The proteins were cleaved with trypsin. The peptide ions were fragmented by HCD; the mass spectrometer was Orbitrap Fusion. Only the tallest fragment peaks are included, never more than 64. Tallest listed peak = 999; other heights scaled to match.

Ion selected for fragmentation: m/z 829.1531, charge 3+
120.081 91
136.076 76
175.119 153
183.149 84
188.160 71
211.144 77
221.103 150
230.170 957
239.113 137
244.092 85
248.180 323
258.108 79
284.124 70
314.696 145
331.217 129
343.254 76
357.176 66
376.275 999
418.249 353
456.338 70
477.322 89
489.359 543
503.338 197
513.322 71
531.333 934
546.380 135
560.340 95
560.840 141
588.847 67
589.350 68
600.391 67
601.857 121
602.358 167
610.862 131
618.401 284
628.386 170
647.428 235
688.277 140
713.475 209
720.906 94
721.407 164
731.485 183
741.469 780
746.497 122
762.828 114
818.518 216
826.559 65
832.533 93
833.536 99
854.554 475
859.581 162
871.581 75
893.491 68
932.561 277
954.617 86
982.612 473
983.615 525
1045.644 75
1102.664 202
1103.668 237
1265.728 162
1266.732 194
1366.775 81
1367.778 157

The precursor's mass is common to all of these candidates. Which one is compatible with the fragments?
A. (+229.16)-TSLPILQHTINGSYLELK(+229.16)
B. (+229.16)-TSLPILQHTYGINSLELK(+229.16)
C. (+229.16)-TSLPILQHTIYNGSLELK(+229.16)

Which one? B, (+229.16)-TSLPILQHTYGINSLELK(+229.16). b and y ions with a match: 15 for A, 20 for B and 16 for C.

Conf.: very strong
Peak labels: 376.275 is y1 +K(+229.16) | 489.359 is y2 +L | 618.401 is y3 +E | 731.485 is y4 +L | 818.518 is y5 +S | 932.561 is y6 +N | 1045.644 is y7 +I | 1102.664 is y8 +G | 1265.728 is y9 +Y | 1366.775 is y10 +T | 331.217 is b1 +(+229.16)-T | 418.249 is b2 +S | 531.333 is b3 +L | 628.386 is b4 +P | 741.469 is b5 +I | 854.554 is b6 +L | 982.612 is b7 +Q | 560.340 is b8 2+ +H | 610.862 is b9 2+ +T | 720.906 is b11 2+ +YG | 600.391 is y3-H2O | 713.475 is y4-H2O | 513.322 is b3-H2O | 601.857 is b9-H2O 2+ | 503.338 is a3 | 826.559 is a6 | 954.617 is a7 | 183.149 is LP-CO internal | 211.144 is LP internal | 221.103 is HT-H2O internal | 239.113 is HT internal | 136.076 is imm(Y) | 230.170 is cleaved tag | 602.358 is b9-H2O 2+ M+1 | 983.615 is b7 M+1 | 1103.668 is y8 M+1 | 1266.732 is y9 M+1